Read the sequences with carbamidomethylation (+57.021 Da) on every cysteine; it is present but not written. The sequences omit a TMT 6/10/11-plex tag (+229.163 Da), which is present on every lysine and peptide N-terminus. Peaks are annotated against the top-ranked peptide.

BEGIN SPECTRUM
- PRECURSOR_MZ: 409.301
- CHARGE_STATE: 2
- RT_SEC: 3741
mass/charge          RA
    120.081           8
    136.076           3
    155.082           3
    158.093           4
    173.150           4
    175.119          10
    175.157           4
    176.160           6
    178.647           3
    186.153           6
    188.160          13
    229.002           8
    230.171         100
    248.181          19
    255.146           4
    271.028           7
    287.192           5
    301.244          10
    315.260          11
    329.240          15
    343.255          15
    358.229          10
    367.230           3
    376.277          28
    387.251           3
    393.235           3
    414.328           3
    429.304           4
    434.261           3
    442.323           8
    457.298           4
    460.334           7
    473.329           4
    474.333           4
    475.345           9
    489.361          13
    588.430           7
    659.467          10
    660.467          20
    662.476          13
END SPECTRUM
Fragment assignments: no ion series assigned
Top candidate: not identified

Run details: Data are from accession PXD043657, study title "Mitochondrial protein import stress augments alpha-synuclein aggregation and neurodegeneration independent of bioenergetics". Source organism: Mus musculus. Sample conditions: material: spinal cord, Triton X-100 insoluble fraction; extract: 0.5% Triton X-100 insoluble fraction. For digestion, trypsin was used. The mass spectrometer was Orbitrap Fusion Lumos.